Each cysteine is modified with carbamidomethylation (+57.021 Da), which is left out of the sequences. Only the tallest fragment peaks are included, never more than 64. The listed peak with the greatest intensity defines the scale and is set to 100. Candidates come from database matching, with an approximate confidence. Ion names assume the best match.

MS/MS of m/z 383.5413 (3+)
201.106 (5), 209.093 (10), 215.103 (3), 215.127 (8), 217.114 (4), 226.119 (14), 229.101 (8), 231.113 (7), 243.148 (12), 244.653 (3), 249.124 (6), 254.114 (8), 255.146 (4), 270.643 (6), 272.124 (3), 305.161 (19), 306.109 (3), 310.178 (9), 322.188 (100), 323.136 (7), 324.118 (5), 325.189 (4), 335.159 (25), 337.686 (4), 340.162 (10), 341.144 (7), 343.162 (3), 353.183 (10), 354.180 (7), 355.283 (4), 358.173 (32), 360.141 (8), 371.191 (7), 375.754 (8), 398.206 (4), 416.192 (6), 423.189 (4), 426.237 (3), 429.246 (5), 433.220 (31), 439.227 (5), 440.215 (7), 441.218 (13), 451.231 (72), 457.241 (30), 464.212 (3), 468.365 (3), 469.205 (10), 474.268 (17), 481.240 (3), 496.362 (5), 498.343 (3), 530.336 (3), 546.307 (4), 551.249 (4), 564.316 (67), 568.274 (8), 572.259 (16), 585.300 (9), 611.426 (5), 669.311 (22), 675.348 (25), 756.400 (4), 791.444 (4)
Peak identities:
215.103 → DV internal
217.114 → y3-H2O++
226.119 → y3++
243.148 → b2+
305.161 → y2-NH3+
322.188 → y2+
337.686 → y5-H2O++
340.162 → b3-H2O+
341.144 → b3-NH3+
343.162 → DVQ internal
353.183 → QLE-H2O internal
358.173 → b3+
371.191 → QLE internal
429.246 → a4+
433.220 → y3-H2O+
439.227 → b4-H2O+
440.215 → b4-NH3+
451.231 → y3+
457.241 → b4+
546.307 → y4-H2O+
564.316 → y4+
568.274 → b5-NH3+
585.300 → b5+
675.348 → y5-NH3+
791.444 → y6+
Proposed sequence: NKDVQLEFR (0.99)
Modified residues: none
Elemental formula: C50H81N15O16
Theoretical neutral mass: 1147.5986 Da
Precursor error: +3.0 ppm
Intensity explained: 64%
Cleavages seen: 6 of 8
Taxon: Galleria mellonella
Residues whose order the peaks leave open: N1-K2, F8-R9

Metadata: Species: Galleria mellonella. Protease used: trypsin. The spectra were recorded on Q Exactive HF.